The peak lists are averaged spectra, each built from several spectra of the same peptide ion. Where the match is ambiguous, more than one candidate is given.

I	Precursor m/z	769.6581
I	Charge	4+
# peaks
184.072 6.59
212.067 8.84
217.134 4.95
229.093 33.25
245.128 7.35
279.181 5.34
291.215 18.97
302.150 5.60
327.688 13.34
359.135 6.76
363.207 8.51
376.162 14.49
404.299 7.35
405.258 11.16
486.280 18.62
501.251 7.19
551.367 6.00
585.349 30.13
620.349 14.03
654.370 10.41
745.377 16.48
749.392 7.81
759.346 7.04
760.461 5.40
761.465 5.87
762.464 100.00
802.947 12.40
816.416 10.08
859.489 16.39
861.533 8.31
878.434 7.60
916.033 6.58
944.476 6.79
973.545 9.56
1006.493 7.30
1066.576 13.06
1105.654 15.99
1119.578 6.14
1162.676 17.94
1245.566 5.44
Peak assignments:
291.215: y1
405.258: y2
620.349: y4
749.392: y5
878.434: y6
1006.493: y7
1119.578: y8
802.947: y11++
859.489: y12++
916.033: y13++
973.545: y14++
1066.576: y16++
486.280: b3
585.349: b4
745.377: b5
816.416: b6
944.476: b7
1245.566: b10
Candidate sequences:
1) [iTRAQ4plex]-VQNVC[Carbamidomethyl]AQGEDILNK[iTRAQ4plex]VLQEESQNK[iTRAQ4plex] | confident, 99%
Chemical formula: C121[13C]9H219N36[15N]3O44S
Calculated mass: 3074.6032 Da
Explained intensity: 42%
Cleavages seen: 16 of 22
Order taken from the database: V1-N3, G8-E9, N13-V15, S20-Q21

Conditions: The sample under study is from Plasmodium falciparum. The experiment used HCD for fragmentation.